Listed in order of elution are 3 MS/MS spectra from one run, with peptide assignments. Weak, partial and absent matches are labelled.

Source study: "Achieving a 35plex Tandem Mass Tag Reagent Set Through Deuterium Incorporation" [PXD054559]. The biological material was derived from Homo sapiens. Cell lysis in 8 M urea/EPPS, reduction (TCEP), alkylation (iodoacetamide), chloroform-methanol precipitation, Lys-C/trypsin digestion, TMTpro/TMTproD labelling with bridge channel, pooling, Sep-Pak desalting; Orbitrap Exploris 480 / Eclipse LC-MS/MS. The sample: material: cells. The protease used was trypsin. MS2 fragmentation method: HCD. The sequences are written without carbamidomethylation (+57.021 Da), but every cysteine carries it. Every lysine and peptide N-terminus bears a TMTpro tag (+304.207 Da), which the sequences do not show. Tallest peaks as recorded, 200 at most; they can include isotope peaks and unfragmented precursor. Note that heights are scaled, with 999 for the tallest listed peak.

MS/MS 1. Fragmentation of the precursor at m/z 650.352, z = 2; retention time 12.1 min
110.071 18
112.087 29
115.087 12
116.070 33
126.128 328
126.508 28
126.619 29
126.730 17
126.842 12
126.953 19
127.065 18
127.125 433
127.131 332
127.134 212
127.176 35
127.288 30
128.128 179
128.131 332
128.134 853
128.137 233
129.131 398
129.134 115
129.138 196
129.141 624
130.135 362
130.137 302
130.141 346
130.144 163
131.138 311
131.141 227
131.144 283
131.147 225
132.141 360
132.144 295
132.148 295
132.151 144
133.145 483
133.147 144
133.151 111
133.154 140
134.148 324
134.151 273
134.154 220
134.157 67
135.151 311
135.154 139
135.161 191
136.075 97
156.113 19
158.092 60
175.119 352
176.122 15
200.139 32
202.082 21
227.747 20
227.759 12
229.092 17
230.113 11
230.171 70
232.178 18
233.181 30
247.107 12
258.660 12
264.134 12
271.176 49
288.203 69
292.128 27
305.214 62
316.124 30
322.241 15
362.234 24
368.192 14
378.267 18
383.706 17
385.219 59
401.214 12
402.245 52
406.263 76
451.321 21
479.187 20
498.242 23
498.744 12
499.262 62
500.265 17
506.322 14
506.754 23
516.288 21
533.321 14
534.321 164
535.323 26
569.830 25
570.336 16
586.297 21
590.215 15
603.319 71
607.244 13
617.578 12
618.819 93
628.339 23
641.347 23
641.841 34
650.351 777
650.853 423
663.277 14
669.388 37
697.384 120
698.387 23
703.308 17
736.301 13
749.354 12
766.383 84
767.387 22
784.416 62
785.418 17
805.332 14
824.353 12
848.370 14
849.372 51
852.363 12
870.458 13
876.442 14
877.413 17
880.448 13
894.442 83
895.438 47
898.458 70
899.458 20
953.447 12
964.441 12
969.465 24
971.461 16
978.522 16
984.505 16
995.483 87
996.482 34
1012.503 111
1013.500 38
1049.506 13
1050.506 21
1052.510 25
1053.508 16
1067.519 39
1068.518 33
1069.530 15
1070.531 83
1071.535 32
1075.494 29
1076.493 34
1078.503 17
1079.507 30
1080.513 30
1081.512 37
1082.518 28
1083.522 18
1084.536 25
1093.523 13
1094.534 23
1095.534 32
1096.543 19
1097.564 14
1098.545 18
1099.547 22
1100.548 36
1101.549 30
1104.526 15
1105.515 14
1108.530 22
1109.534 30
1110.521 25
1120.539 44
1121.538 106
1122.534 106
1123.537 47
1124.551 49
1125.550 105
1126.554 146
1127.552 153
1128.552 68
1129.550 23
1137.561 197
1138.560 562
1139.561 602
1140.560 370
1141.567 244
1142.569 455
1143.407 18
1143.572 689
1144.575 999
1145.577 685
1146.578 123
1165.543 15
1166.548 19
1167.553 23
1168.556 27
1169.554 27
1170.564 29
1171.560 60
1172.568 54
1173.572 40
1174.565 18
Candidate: TQYSNNIR [0.99]
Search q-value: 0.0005
Precursor neutral mass: 1298.689 Da
Residues whose order the peaks leave open: none
Ions assigned: y1+ = 175.119, y2+ = 288.203, y3+ = 402.245, y4+ = 516.288, y5+ = 603.319, y6+ = 766.383, y7+ = 894.442, b1+ = 406.263, b2+ = 534.321, b3+ = 697.384, b4+ = 784.416, b5+ = 898.458, b6+ = 1012.503, y1-NH3+ = 158.092, y2-NH3+ = 271.176, y3-NH3+ = 385.219, y4-NH3+ = 499.262, y5-NH3+ = 586.297, y6-NH3+ = 749.354, y7-NH3+ = 877.413, b5-H2O+ = 880.448, b6-NH3+ = 995.483, a1+ = 378.267, a2+ = 506.322, a3+ = 669.388, a5+ = 870.458, a6+ = 984.505, precursor-H2O++ = 641.347, precursor-NH3++ = 641.841, precursor++ = 650.351, internal-SNN = 316.124, internal-YSNN = 479.187, imm R-NH3 = 112.087, imm Y = 136.075, intact tag = 305.214, reporter = 126.128, reporter = 127.125, reporter = 127.131, reporter = 127.134, reporter = 128.128, reporter = 128.131, reporter = 128.134, reporter = 128.137, reporter = 129.131, reporter = 129.134, reporter = 129.138, reporter = 129.141, reporter = 130.135, reporter = 130.137, reporter = 130.141, reporter = 130.144, reporter = 131.138, reporter = 131.141, reporter = 131.144, reporter = 131.147, reporter = 132.141, reporter = 132.144, reporter = 132.148, reporter = 132.151, reporter = 133.145, reporter = 133.147, reporter = 133.151, reporter = 133.154, reporter = 134.148, reporter = 134.151, reporter = 134.154, reporter = 134.157, reporter = 135.151, reporter = 135.154, reporter = 135.161, y1+ iso1 = 176.122, y4-NH3+ iso1 = 500.265, b2+ iso1 = 535.323, precursor++ iso1 = 650.853, b3+ iso1 = 698.387, y6+ iso1 = 767.387, b4+ iso1 = 785.418, y7+ iso1 = 895.438, b5+ iso1 = 899.458, b6-NH3+ iso1 = 996.482, b6+ iso1 = 1013.500

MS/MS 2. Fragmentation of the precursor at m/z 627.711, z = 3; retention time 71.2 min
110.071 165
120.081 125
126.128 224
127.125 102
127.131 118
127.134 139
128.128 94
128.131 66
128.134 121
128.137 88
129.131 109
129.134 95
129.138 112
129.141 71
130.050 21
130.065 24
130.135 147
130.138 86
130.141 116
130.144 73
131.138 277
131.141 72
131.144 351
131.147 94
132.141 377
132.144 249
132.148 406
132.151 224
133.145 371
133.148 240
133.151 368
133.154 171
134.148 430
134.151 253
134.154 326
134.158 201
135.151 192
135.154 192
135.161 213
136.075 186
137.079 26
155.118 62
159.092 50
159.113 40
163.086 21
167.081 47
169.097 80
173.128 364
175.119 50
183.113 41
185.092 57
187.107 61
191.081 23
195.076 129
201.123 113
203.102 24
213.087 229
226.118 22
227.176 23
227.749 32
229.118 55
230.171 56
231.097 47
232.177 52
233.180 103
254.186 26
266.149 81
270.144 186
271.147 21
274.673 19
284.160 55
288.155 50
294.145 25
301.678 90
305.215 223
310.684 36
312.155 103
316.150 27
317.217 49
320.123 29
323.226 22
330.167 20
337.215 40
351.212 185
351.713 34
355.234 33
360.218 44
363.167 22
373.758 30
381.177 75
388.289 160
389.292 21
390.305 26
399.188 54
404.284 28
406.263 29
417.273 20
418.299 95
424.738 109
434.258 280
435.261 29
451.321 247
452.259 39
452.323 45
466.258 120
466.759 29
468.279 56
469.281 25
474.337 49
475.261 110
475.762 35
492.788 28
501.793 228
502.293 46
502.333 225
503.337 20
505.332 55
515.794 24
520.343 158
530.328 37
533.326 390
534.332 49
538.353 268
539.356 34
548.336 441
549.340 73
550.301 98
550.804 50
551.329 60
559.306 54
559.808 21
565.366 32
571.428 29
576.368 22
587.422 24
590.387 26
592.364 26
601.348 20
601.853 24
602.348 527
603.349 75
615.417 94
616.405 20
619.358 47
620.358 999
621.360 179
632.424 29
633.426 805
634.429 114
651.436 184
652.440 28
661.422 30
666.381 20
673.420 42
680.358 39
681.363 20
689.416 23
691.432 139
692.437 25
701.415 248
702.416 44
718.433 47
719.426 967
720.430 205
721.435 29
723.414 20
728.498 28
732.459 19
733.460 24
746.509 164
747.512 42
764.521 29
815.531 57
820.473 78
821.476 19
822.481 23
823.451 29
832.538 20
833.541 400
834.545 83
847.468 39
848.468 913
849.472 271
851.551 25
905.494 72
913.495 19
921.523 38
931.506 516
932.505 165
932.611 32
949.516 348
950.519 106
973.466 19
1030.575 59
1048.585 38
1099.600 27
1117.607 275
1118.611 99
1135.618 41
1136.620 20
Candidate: unknown
Precursor neutral mass: 1880.111 Da

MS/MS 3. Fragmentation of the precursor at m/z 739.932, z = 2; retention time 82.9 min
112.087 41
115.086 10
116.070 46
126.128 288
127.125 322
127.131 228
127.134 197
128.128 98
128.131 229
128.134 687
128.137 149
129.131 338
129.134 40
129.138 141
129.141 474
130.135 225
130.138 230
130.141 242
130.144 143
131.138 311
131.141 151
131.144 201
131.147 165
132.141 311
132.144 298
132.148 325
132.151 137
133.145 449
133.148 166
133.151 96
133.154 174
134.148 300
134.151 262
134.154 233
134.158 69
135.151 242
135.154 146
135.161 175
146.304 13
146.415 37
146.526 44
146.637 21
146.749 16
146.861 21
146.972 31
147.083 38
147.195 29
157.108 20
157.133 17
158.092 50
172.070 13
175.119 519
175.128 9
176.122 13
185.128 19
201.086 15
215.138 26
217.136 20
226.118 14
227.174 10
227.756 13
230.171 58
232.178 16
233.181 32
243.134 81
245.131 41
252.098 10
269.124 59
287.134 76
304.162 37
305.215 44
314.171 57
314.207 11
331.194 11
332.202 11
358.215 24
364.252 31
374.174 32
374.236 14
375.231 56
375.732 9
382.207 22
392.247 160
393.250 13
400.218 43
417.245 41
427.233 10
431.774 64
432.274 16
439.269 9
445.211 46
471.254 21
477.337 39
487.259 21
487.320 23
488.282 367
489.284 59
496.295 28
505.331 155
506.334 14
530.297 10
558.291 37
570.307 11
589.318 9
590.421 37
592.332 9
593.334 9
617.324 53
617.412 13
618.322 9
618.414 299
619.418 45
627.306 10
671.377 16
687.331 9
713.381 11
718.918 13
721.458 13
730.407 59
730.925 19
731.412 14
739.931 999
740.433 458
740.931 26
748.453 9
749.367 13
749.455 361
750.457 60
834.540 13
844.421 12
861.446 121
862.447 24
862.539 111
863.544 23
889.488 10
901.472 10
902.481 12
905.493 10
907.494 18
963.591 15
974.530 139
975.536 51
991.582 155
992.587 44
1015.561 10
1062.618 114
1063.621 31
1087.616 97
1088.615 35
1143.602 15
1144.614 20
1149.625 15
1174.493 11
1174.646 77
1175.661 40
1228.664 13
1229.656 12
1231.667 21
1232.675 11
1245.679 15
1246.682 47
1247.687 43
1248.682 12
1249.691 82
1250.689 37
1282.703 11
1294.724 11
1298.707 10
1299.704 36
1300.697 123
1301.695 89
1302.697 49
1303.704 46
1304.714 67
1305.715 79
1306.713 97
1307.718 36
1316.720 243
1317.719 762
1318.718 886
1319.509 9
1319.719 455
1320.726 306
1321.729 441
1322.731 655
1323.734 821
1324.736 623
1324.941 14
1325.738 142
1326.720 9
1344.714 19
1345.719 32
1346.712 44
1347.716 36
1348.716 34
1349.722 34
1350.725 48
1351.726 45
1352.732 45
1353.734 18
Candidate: SIIMLEALER [0.99]
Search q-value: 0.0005
Precursor neutral mass: 1477.849 Da
Residues whose order the peaks leave open: none
Ions assigned: y1+ = 175.119, y2+ = 304.162, y3+ = 417.245, y4+ = 488.282, y5+ = 617.324, y6+ = 730.407, y7+ = 861.446, y8+ = 974.530, y9+ = 1087.616, b1+ = 392.247, b2+ = 505.331, b3+ = 618.414, b4+ = 749.455, b5+ = 862.539, b6+ = 991.582, b7+ = 1062.618, y1-H2O+ = 157.108, y1-NH3+ = 158.092, y2-NH3+ = 287.134, y3-NH3+ = 400.218, y4-NH3+ = 471.254, y6-NH3+ = 713.381, y7-NH3+ = 844.421, b2-H2O+ = 487.320, a1+ = 364.252, a2+ = 477.337, a3+ = 590.421, a4+ = 721.458, a5+ = 834.540, a6+ = 963.591, precursor-H2O++ = 730.925, precursor++ = 739.931, internal-LEA = 314.171, internal-IIM = 358.215, internal-MLE = 374.174, internal-MLEA = 445.211, internal-IMLE = 487.259, imm R-NH3 = 112.087, intact tag = 305.215, reporter = 126.128, reporter = 127.125, reporter = 127.131, reporter = 127.134, reporter = 128.128, reporter = 128.131, reporter = 128.134, reporter = 128.137, reporter = 129.131, reporter = 129.134, reporter = 129.138, reporter = 129.141, reporter = 130.135, reporter = 130.138, reporter = 130.141, reporter = 130.144, reporter = 131.138, reporter = 131.141, reporter = 131.144, reporter = 131.147, reporter = 132.141, reporter = 132.144, reporter = 132.148, reporter = 132.151, reporter = 133.145, reporter = 133.148, reporter = 133.151, reporter = 133.154, reporter = 134.148, reporter = 134.151, reporter = 134.154, reporter = 134.158, reporter = 135.151, reporter = 135.154, reporter = 135.161, y1+ iso1 = 176.122, b1+ iso1 = 393.250, y4+ iso1 = 489.284, b2+ iso1 = 506.334, b3+ iso1 = 619.418, y6+ iso1 = 731.412, precursor++ iso1 = 740.433, precursor++ iso2 = 740.931, b4+ iso1 = 750.457, y7+ iso1 = 862.447, b5+ iso1 = 863.544, y8+ iso1 = 975.536, b6+ iso1 = 992.587, b7+ iso1 = 1063.621, y9+ iso1 = 1088.615